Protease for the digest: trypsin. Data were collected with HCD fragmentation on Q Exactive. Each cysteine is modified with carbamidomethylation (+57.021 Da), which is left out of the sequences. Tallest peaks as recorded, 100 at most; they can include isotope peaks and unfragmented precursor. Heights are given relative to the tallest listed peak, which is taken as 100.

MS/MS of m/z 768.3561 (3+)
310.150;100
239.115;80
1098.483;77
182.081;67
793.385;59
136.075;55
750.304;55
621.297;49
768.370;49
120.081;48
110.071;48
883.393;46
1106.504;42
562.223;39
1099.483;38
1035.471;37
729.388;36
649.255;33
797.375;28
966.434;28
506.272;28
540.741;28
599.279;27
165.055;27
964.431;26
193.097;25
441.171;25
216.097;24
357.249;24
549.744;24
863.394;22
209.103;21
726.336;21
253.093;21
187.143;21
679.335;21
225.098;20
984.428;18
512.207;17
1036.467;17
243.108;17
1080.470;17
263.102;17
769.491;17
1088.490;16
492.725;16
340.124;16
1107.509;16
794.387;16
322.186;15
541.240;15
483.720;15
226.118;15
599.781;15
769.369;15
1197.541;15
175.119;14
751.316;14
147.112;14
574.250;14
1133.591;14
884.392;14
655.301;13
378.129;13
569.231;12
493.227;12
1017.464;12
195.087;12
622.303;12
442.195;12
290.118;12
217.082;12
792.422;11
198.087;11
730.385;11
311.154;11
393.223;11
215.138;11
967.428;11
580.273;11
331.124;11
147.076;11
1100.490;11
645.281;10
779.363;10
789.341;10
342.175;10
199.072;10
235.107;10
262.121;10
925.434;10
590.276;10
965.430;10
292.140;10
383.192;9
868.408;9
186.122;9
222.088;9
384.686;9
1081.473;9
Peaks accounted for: y1 +Y 182.08 | y5 562.22 | y6 +S 649.26 | y7 +T 750.30 | y8 +I 863.39 | y9 +T 964.43 | y10 +A 1035.47 | y11 +A 1106.50 | b2 +TH 239.12 | b3 +A 310.15 | b5 +PV 506.27 | b6 +D 621.30 | b7++ +F 384.69 | b8 +D 883.39 | b8++ 442.20 | b9++ +T 492.73 | b10 +N 1098.48 | b10++ 549.74 | b11 +V 1197.54 | b11++ 599.28 | y10-H2O 1017.46 | y11-H2O 1088.49 | b3-H2O 292.14 | b9-H2O 966.43 | b9-H2O++ 483.72 | b10-H2O 1080.47 | b10-H2O++ 540.74 | b11-H2O++ 590.28 | TI-CO internal 187.14 | TN-H2O internal 198.09 | DT-H2O internal 199.07 | HA internal 209.10 | TI internal 215.14 | TN internal 216.10 | DT internal 217.08 | SH internal 225.10 | DF-CO internal 235.11 | HD internal 253.09 | DF internal 263.10 | DTN internal 331.12 | SHD internal 340.12 | DFD internal 378.13 | APVD internal 383.19 | TSHD internal 441.17 | PVDFD internal 574.25 | imm H 110.07 | imm F 120.08 | imm Y 136.08 | b3 isotope 311.15 | b9++ isotope 493.23 | b10-H2O++ isotope 541.24 | b11++ isotope 599.78 | b6 isotope 622.30 | b8 isotope 884.39 | y9 isotope 965.43 | y10 isotope 1036.47 | b10-H2O isotope 1081.47 | b10 isotope 1099.48 | b10 2nd isotope 1100.49 | y11 isotope 1107.51
Proposed peptide: THAPVDFDTNVAATITSHDAGY, near certain
Theoretical neutral mass: 2302.0502 Da
Precursor mass error: -1.6 ppm
Explained intensity: 69%
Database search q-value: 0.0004
Measured neutral mass: 2302.046 Da
Peptide ends: one end was not made by the enzyme
Order not fixed by the main ion series: T1-H2, P4-V5, H18-G21